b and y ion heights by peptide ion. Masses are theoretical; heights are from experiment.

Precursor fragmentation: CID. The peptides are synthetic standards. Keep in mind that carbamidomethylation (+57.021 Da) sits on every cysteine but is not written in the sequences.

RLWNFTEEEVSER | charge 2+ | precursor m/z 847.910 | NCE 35
270.192	4	b2
304.162	6	y2
391.194	10	y3
439.199	3	y7 2+
456.272	10	b3
474.240	9	b7 2+
489.722	4	y8 2+
490.262	52	y4
538.762	17	b8 2+
570.315	16	b4
603.283	12	b9 2+
619.305	65	y5
620.278	17	y10 2+
652.817	9	b10 2+
696.333	6	b11 2+
713.318	6	y11 2+
717.383	30	b5
748.347	68	y6
760.854	6	b12 2+
769.860	10	y12 2+
818.431	29	b6
877.390	9	y7
947.473	62	b7
978.437	26	y8
1076.516	74	b8
1125.506	25	y9
1205.559	100	b9
1239.549	20	y10
1304.627	48	b10
1391.659	14	b11
1425.628	28	y11
1520.702	74	b12
1538.712	36	y12

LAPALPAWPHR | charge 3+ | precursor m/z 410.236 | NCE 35
156.593	4	y2 2+
185.128	12	b2
522.791	100	y9 2+
558.309	1	y10 2+

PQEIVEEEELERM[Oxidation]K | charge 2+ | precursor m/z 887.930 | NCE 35
294.148	5	y2
355.161	79	b3
450.249	45	y3
468.245	58	b4
540.255	4	y8 2+
567.314	30	b5
579.292	36	y4
604.777	3	y9 2+
654.311	4	y10 2+
692.376	36	y5
696.356	34	b6
710.853	6	y11 2+
741.360	67	b12 2+
775.374	57	y12 2+
814.877	52	b13 2+
821.419	53	y6
825.399	36	b7
839.404	27	y13 2+
950.461	53	y7
954.441	32	b8
1079.504	68	y8
1083.484	31	b9
1196.568	20	b10
1208.546	100	y9
1307.615	99	y10
1325.611	33	b11
1420.699	35	y11
1481.712	28	b12
1549.741	34	y12
1628.747	2	b13